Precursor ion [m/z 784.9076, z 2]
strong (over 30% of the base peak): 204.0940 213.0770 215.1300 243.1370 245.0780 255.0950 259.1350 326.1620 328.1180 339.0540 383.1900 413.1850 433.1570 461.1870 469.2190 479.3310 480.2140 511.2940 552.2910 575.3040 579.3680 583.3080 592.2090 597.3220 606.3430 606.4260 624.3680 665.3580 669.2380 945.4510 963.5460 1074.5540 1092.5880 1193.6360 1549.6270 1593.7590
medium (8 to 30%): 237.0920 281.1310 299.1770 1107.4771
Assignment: PGIDKLPIEETLED
Estimated confidence: probable
Molecular formula: C69H113N15O26
Precursor error: +1.6 ppm
Backbone bonds with an ion: 5 of 13
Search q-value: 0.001
Protein match: DCC-interacting protein 13-alpha (APPL1, Q9UKG1)
Marked peaks: y2-H2O = 245.08, b4 = 383.19, b11(2+) = 597.32, b6 = 624.37, b9 = 963.55, b10 = 1092.59, b11 = 1193.64

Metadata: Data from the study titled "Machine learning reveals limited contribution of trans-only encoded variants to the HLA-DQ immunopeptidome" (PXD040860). This one is from Homo sapiens. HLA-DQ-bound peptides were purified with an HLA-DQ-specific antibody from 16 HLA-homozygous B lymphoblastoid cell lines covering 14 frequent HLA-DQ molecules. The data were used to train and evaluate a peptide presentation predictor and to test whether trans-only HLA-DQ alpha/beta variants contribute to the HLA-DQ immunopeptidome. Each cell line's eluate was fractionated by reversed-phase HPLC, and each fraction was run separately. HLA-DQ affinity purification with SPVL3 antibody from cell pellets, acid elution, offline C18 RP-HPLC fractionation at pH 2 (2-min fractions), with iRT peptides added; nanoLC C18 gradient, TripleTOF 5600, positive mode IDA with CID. Digestion protocol: none (no protease). Data acquired on TripleTOF 5600.